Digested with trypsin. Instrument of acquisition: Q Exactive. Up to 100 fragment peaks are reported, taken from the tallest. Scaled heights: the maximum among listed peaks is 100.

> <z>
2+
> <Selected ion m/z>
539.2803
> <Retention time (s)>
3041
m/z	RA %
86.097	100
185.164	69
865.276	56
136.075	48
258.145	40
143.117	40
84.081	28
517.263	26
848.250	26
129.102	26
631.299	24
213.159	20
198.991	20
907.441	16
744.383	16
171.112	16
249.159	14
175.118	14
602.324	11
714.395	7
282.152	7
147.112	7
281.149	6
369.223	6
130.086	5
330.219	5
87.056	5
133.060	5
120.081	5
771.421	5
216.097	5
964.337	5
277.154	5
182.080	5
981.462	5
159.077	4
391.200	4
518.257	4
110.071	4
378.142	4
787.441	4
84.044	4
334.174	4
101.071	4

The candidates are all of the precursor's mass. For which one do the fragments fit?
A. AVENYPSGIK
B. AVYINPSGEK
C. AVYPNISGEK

Answer: B

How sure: 98%
Peak labels: 84.044: immonium E-H2O, 84.081: immonium K-NH3, 86.097: immonium L/I, 87.056: immonium N, 129.102: y1-H2O, 130.086: y1-NH3, 136.075: immonium Y, 143.117: a2, 147.112: y1, 171.112: b2, 249.159: internal YI-CO, 258.145: y2-H2O, 277.154: internal YI, 334.174: b3, 517.263: y5, 631.299: y6, 744.383: y7, 907.441: y8